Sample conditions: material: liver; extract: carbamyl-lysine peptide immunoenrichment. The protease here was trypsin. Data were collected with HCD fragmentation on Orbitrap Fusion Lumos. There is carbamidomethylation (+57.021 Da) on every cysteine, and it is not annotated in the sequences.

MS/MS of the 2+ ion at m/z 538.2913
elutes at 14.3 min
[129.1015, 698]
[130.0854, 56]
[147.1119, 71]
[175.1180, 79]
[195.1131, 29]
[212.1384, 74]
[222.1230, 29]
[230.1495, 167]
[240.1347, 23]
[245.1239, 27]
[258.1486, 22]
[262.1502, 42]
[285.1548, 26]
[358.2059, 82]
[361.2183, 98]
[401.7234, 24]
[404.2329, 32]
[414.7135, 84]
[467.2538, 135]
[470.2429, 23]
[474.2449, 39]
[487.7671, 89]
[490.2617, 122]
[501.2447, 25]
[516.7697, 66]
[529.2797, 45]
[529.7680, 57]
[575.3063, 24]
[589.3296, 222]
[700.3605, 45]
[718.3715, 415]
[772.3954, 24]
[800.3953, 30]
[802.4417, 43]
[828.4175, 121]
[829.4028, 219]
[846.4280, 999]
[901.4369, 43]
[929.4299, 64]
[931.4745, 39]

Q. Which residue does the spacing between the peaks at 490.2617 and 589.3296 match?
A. With a residue mass of 99.0684, valine (V) matches the gap of 99.0679.

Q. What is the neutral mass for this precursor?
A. 1074.568 Da, which is the difference m/z − 1.00728 multiplied by 2.

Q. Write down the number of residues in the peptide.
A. Number of residues: 9.

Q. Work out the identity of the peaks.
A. 846.4280 -> y7, 718.3715 -> y6, 589.3296 -> y5, 829.4028 -> y7-NH3, 230.1495 -> b2, 490.2617 -> y4, 828.4175 -> y7-H2O, 361.2183 -> y3, 487.7671 -> y8^2, 414.7135 -> y7-H2O^2, 358.2059 -> b3, 175.1180 -> y1, 212.1384 -> b2-H2O, 700.3605 -> y6-H2O, 529.2797 -> parent-H2O^2, 262.1502 -> y2, 245.1239 -> y2-NH3

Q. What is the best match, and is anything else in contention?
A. TKQEVEVSR
Reliability: 99%
Other contenders: none

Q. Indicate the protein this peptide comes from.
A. Ubiquitin carboxyl-terminal hydrolase 10 (Usp10, P52479), residues 657 to 665.

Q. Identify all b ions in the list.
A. b2 and b3.